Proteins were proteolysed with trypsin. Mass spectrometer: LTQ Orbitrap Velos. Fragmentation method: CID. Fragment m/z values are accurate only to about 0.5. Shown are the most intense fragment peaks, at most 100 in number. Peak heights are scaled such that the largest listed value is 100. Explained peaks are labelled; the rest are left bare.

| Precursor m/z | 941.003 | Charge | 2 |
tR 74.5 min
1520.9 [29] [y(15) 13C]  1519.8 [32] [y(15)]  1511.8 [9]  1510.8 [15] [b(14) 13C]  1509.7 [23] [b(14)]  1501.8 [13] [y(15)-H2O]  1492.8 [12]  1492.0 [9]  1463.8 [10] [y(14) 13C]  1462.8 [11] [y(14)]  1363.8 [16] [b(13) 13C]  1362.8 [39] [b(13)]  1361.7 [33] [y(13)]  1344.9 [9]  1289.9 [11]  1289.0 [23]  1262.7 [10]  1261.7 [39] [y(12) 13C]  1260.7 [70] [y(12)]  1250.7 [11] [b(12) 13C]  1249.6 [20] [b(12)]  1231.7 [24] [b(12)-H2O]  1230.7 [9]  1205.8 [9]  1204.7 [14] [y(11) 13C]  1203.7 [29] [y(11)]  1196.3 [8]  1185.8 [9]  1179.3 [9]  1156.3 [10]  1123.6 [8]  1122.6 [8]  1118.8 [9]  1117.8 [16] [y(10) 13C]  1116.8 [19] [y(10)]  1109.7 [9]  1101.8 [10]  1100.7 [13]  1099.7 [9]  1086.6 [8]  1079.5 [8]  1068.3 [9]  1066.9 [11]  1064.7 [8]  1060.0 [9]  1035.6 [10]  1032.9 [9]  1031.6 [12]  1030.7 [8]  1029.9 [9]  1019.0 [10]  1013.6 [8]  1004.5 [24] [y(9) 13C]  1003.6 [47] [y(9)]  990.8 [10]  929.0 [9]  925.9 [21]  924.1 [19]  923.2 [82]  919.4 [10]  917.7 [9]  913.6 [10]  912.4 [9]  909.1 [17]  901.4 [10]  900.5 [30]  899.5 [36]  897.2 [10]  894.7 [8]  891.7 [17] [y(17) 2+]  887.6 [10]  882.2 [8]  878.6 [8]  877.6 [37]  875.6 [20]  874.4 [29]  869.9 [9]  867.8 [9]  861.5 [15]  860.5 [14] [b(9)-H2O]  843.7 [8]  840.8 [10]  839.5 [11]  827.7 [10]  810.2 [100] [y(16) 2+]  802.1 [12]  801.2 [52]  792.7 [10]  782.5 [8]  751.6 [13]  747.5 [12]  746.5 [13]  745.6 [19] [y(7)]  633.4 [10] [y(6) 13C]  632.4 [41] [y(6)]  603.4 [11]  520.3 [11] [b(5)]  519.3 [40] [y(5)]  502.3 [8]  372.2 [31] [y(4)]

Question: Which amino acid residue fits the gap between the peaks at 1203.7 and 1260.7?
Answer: Here the gap is 57.0, a match for glycine (G) with its residue mass of 57.0.

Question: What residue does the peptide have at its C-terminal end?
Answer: Lysine, written K.

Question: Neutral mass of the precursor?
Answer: That works out to 1879.991 Da: (m/z − 1.00728) × 2.

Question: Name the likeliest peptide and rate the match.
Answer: VYVGTTGSLEEILFGPAK (99%)

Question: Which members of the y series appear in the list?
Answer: y4, y5, y6, y7, y9, y10, y11, y12, y13, y14, y15, y16 and y17.

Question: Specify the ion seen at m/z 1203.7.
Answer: m/z 1203.7 corresponds to y(11), i.e. the last 11 residues (SLEEILFGPAK), charge 1+.

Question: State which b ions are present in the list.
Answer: b5, b12, b13 and b14.